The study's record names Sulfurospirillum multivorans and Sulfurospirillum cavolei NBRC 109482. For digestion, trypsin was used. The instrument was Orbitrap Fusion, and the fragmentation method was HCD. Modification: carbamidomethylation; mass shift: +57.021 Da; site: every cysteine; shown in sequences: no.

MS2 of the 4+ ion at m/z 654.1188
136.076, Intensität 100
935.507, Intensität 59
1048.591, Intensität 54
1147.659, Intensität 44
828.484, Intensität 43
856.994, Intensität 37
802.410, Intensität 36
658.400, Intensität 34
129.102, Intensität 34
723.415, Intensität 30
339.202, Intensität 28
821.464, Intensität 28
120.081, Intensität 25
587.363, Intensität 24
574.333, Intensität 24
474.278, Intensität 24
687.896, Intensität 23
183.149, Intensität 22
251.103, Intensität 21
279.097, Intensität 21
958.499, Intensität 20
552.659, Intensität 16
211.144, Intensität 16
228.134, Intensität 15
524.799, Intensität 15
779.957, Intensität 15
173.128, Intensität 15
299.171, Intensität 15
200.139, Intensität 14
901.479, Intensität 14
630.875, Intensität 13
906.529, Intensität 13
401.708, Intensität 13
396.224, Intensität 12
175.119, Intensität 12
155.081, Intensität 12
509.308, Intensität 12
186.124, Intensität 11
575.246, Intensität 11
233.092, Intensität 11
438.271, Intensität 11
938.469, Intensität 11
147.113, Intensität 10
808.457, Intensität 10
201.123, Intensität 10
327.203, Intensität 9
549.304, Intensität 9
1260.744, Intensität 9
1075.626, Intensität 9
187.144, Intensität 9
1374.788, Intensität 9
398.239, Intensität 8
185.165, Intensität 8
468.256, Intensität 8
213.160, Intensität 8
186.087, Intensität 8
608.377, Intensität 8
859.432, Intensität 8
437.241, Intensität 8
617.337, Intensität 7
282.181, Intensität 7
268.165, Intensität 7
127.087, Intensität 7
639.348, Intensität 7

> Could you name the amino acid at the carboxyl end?
R, arginine.

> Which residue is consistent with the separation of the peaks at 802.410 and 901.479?
The gap amounts to 99.069; the matching residue is valine (V) at residue mass 99.068.

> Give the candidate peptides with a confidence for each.
YDGKPLQVGPLANIVINYALGNKR, probability 0.99

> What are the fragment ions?
Y immonium 136.076 | y8+ 935.507 | y9+ 1048.591 | y10+ 1147.659 | y15++ 828.484 | y16++ 856.994 | b7+ 802.410 | y6+ 658.400 | y13++ 723.415 | int(PLQ) 339.202 | y7+ 821.464 | y5+ 587.363 | y10++ 574.333 | y4+ 474.278 | y12++ 687.896 | int(PL-CO) 183.149 | a2+ 251.103 | b2+ 279.097 | b9+ 958.499 | y15+++ 552.659 | int(PL) 211.144 | int(QV) 228.134 | y9++ 524.799 | y14++ 779.957 | int(LAN) 299.171 | int(QV-CO) 200.139 | b8+ 901.479 | y11++ 630.875 | y17++ 906.529 | b7++ 401.708 | int(PLAN) 396.224 | y1+ 175.119 | int(GP) 155.081 | int(PLANI) 509.308 | int(GK) 186.124 | int(PLQV) 438.271 | int(NIV) 327.203 | y11+ 1260.744 | y20++ 1075.626 | y12+ 1374.788 | int(LQVG) 398.239 | int(IV-CO) 185.165 | y8++ 468.256 | int(IV) 213.160 | int(AN) 186.087 | int(PLANIV) 608.377 | int(PLA) 282.181 | int(GPL) 268.165 | int(GP-CO) 127.087

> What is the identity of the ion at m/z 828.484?
The annotation at m/z 828.484 is y15++, which stands for the last 15 residues (PLANIVINYALGNKR), charge 2+.

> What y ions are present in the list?
y1, y4, y5, y6, y7, y8, y9, y10, y11, y12, y13, y14, y15, y16, y17 and y20.

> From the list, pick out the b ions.
b2, b7, b8 and b9.